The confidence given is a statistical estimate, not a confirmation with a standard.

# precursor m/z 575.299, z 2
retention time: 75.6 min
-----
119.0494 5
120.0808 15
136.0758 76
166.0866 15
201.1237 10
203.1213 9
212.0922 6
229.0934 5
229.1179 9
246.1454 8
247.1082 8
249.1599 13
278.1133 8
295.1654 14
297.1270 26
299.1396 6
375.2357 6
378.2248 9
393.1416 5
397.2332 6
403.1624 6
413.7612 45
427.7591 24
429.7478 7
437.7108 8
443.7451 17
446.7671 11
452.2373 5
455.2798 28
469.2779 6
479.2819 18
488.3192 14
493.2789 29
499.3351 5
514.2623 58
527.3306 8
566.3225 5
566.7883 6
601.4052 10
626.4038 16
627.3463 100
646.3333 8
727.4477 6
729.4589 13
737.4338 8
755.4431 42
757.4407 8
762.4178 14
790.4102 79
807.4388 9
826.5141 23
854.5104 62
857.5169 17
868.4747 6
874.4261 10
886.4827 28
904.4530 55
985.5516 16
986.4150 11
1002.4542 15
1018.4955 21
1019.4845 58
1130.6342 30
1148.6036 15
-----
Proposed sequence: RELDIYNNL (confident, 99%)
Molecular formula: C50H80N14O17 | Share of listed intensity explained: 34% | Protein: B-cell lymphoma 3 protein (BCL3, P20749) | Precursor neutral mass: 1148.583 Da
Annotated peaks: immonium Y = 136.0758, y2-NH3 = 229.1179, y2 = 246.1454, b4 = 514.2623, parent-NH3²⁺ = 566.7883, b5 = 627.3463, a6 = 762.4178, b6 = 790.4102, b7 = 904.4530, b8 = 1018.4955
Probable second peptide in the scan: QYQQIISRL, 2+, precursor 574.83. Ions: y3 = 375.2357, y4 = 488.3192, y5 = 601.4052, y6 = 729.4589, y7 = 857.5169

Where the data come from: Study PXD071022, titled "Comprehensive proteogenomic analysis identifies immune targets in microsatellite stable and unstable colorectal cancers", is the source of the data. The sample under study is from Homo sapiens. Sample conditions: material: primary tumor tissue (large intestine); clinical group: colorectal adenocarcinoma; extract: HLA class I peptides (W6/32 immunoprecipitation). These are peptides measured without any protease digest. Acquired on Orbitrap Ascend.